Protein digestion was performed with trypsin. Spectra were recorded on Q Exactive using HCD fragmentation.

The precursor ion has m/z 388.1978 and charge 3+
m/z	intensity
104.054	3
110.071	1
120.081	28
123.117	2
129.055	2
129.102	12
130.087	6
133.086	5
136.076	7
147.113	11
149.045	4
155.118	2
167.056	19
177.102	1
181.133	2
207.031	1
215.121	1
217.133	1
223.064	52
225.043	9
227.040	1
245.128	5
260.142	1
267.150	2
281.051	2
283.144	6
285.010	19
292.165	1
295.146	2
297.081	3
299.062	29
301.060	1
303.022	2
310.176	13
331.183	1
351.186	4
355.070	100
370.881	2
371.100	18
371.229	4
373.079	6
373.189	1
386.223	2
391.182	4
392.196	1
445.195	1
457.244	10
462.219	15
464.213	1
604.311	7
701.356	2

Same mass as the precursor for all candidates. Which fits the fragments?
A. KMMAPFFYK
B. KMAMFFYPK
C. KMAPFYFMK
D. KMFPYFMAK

Option A. Matching the b and y ions to the spectrum gives 8 for A, 6 for B, 3 for C and 2 for D.

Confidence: very high, 99%
Fragment matches:
- 147.11: y1
- 310.18: y2
- 457.24: y3
- 604.31: y4
- 351.19: y5(2+)
- 260.14: b2
- 391.18: b3
- 462.22: b4
- 129.10: y1-H2O
- 130.09: y1-NH3
- 292.17: y2-H2O
- 445.20: b4-NH3
- 392.20: internal PFF
- 104.05: immonium M
- 120.08: immonium F
- 136.08: immonium Y